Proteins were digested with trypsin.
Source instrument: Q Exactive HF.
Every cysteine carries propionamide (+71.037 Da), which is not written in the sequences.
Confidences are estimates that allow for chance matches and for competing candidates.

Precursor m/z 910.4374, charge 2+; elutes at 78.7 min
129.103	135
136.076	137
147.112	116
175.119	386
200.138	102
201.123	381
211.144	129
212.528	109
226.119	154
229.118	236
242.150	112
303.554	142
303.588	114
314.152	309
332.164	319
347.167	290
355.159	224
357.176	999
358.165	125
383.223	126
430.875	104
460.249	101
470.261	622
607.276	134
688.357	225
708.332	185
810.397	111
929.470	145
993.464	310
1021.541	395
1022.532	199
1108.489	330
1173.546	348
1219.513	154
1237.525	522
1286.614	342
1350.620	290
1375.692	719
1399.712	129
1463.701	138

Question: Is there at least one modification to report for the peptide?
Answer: Yes, record oxidation on M12.

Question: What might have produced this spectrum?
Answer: DLQLLEDGDLTM[+15.9949]IGDR (confident)

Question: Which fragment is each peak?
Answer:
175.119 y1 +R
347.167 y3 +GD
460.249 y4 +I
708.332 y6 +TM[+15.9949]
993.464 y9 +GDL
1108.489 y10 +D
1237.525 y11 +E
1350.620 y12 +L
1463.701 y13 +L
229.118 b2 +DL
357.176 b3 +Q
470.261 b4 +L
929.470 y9-CH4SO
1219.513 y11-H2O
1286.614 y12-CH4SO
201.123 a2
242.150 LQ internal

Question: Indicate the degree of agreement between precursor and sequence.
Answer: theoretical_mz=910.4407; error=-3.7 ppm.